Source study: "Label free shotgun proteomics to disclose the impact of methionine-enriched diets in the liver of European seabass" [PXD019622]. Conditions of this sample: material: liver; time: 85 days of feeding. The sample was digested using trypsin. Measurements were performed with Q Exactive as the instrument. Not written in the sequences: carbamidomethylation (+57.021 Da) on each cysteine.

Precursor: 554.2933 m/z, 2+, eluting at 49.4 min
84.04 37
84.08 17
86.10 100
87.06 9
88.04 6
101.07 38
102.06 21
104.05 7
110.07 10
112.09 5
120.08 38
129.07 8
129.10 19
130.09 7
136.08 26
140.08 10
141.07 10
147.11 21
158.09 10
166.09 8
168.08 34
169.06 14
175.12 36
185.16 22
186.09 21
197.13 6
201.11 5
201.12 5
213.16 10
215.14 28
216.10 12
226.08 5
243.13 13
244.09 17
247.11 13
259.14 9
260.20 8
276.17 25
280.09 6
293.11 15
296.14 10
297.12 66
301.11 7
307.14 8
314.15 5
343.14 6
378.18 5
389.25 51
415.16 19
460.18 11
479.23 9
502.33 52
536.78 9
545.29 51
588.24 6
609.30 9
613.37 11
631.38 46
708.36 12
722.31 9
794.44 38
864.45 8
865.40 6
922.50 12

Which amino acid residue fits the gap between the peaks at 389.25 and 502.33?
Delta = 113.08; match: leucine or isoleucine (L/I) (residue mass 113.08).

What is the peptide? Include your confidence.
1. QGQYEILTR - 99%

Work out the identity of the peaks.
{"y1": 175.12, "y2": 276.17, "y3": 389.25, "y4": 502.33, "y5": 631.38, "y6": 794.44, "y7": 922.50, "b2": 186.09, "b3": 314.15, "y2-NH3": 259.14, "y5-H2O": 613.37, "b2-H2O": 168.08, "b2-NH3": 169.06, "b3-H2O": 296.14, "b3-NH3": 297.12, "b4-NH3": 460.18, "b5-H2O": 588.24, "a1": 101.07, "a2": 158.09, "parent-H2O++": 545.29, "internal-LT-H2O": 197.13, "internal-LT": 215.14, "internal-EI": 243.13, "internal-YE": 293.11, "imm. E-H2O": 84.04, "imm. L/I": 86.10, "imm. E": 102.06, "imm. R-NH3": 112.09, "imm. Y": 136.08}
Another precursor seems to contribute: NEGVVEFASR (2+, m/z 554.28): b2 244.09, b3 301.11, y5 609.30, y6 708.36, y8 864.45